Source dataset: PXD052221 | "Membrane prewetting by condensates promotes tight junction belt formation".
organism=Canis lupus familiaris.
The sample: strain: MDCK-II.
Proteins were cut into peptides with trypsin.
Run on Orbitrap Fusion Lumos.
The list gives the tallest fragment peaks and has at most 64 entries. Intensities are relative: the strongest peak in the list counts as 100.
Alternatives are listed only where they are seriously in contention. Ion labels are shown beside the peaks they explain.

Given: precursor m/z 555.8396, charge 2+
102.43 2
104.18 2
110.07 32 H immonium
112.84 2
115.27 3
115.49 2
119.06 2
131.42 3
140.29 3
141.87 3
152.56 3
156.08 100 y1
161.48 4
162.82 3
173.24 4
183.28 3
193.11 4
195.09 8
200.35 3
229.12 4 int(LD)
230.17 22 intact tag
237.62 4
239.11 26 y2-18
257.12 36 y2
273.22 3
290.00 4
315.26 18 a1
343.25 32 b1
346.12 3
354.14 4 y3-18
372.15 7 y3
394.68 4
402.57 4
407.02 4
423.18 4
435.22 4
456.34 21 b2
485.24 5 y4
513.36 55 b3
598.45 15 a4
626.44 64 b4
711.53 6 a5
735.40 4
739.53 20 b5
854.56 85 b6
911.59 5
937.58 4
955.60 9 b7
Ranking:
1. (tmt)-ILGLLDTH - 99%
Chemical formula: C48[13C]4H88N11[15N]O14 | Theoretical neutral mass: 1109.6647 Da | Precursor error: -0.1 ppm | Bonds covered: 7 of 7 | Observed mass: 1109.665 Da | Termini: one end was not made by the enzyme | Order not shown by the fragments: none